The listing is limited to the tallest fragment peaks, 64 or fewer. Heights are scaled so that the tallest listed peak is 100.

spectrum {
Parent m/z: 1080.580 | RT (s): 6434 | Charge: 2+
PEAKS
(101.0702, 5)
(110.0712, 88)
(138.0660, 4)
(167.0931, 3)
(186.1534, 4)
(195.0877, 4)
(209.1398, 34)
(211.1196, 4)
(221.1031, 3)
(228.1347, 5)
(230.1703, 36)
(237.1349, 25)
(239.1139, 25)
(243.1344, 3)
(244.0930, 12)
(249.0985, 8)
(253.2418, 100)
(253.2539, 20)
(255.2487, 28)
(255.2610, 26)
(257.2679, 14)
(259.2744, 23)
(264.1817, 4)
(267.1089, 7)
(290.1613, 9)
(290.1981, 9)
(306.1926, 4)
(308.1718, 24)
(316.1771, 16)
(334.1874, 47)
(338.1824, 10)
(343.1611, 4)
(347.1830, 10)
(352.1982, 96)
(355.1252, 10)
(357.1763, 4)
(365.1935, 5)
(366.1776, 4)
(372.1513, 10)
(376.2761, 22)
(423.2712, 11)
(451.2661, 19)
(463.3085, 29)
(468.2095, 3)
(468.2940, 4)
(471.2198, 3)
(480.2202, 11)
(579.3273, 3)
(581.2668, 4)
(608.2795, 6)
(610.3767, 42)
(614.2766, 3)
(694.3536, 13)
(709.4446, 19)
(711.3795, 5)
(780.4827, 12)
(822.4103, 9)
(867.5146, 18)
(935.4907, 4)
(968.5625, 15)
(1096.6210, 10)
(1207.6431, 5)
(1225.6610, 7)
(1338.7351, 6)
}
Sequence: LTHVQDQLEQTSAVFSK(tmt) - 0.99
Molecular formula: C92[13C]4H155N24[15N]O31
Bonds covered: 14 of 16
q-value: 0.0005
Protein: Vitellogenin (MGAL_10B083961, A0A8B6F3S5)
Residues: 538-554
Measured neutral mass: 2159.145 Da
Interpreted peaks:
101.0702 → imm(Q)
110.0712 → imm(H)
209.1398 → int. HV-28
211.1196 → int. TH-28
221.1031 → int. TH-18
228.1347 → int. VQ
230.1703 → whole tag
237.1349 → int. HV
239.1139 → int. TH
243.1344 → int. LE
244.0930 → int. QD
334.1874 → b3-18
338.1824 → int. THV
343.1611 → int. VQD
352.1982 → b3
357.1763 → int. DQL
365.1935 → int. HVQ
372.1513 → int. QDQ
376.2761 → y1
423.2712 → a4
451.2661 → b4
463.3085 → y2
471.2198 → int. VQDQ
480.2202 → int. HVQD
579.3273 → b5
610.3767 → y3
694.3536 → b6
709.4446 → y4
780.4827 → y5
822.4103 → b7
867.5146 → y6
935.4907 → b8
968.5625 → y7
1096.6210 → y8
1207.6431 → y9-18
1225.6610 → y9

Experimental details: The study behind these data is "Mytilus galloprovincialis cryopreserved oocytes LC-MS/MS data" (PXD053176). The sample was prepared from Mytilus galloprovincialis. Recorded for this sample: material: oocytes; multiplexed conditions: seawater control, DMSO 1.5 M, ethylene glycol 1.5 M, each cryoprotectant with flash freezing or monitored slow freezing; fraction: 4. Peptides were produced with trypsin as the protease. The mass spectrometer was LTQ Orbitrap Elite.